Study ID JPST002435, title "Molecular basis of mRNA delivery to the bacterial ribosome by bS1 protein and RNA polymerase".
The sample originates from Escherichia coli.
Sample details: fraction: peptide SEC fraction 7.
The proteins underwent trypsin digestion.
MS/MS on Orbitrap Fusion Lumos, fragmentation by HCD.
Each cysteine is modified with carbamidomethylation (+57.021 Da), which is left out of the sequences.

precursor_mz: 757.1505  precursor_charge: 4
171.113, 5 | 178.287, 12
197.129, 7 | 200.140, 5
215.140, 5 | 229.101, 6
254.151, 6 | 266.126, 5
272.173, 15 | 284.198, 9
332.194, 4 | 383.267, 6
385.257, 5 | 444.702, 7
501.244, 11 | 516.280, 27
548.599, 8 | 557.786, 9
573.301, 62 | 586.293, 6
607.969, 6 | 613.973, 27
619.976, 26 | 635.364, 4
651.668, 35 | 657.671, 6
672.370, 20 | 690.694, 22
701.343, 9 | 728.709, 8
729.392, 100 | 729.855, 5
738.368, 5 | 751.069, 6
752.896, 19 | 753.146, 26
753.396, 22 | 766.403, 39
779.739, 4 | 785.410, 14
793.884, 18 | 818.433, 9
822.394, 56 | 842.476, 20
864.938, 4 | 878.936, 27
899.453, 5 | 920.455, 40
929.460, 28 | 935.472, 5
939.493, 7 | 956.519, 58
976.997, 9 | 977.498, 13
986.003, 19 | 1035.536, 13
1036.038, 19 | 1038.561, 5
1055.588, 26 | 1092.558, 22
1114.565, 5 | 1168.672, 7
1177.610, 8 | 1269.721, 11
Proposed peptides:
#1 HQMPAWHLITADGQGITLVNIGVGPSNAK (99%)
Formula: C134H213N39O39S
Error: +4.1 ppm
Share of listed intensity explained: 86%
Bonds covered: 18 of 28
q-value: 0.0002
Protein: AMP nucleosidase (amn, P0AE13)
Species: Escherichia coli
Order not shown by the fragments: H1-Q2, M3-H7, T10-D12, P25-S26, N27-K29
Ions assigned: 171.113 internal GI | 197.129 internal IT-H2O | 200.140 y2-H2O | 215.140 internal IT | 229.101 internal MP | 254.151 internal VGP | 266.126 b2 | 332.194 y3 | 444.702 b7++ | 501.244 b8++ | 516.280 y5 | 548.599 b15+++ | 557.786 b9++ | 573.301 y6 | 586.293 b16+++ | 619.976 b17+++ | 635.364 y13++ | 657.671 b18+++ | 672.370 y7 | 690.694 b19+++ | 701.343 b12++ | 728.709 b20+++ | 729.392 y8 | 729.855 b13++ | 752.896 prec-NH3++++ | 753.146 prec-NH3++++ M+1 | 753.396 prec-NH3++++ M+2 | 766.403 b21+++ | 785.410 b22+++ | 793.884 b14++ | 818.433 b23+++ | 822.394 b15++ | 842.476 y9 | 878.936 b16++ | 920.455 b17-H2O++ | 929.460 b17++ | 939.493 y10-NH3 | 956.519 y10 | 976.997 b18-H2O++ | 977.498 b18-NH3++ | 986.003 b18++ | 1035.536 b19++ | 1036.038 b19++ M+1 | 1038.561 y11-NH3 | 1055.588 y11 | 1092.558 b20++ | 1114.565 b9 | 1168.672 y12 | 1177.610 b22++ | 1269.721 y13